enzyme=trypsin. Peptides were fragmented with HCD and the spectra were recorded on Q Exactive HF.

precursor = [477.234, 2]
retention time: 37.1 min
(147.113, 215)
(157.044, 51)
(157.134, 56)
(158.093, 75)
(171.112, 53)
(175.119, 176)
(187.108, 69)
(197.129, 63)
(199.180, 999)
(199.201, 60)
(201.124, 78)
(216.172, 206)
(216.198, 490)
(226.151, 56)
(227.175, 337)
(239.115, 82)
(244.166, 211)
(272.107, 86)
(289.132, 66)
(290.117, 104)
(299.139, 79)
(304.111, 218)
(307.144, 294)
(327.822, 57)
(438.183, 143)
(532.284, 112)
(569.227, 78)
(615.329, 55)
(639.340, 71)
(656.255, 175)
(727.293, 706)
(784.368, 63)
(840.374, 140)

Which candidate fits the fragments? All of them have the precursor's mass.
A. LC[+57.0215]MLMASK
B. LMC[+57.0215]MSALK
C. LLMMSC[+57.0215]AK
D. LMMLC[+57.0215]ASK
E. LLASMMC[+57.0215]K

Answer: E
Matched fragment ions of the b and y series: 2 for A, 2 for B, 4 for C, 2 for D and 8 for E.

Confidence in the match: secure, 99%
Ions assigned: 147.113: y1 | 199.180: a2 | 227.175: b2 | 289.132: y2-H2O | 290.117: y2-NH3 | 307.144: y2 | 438.183: y3 | 569.227: y4 | 656.255: y5 | 727.293: y6 | 840.374: y7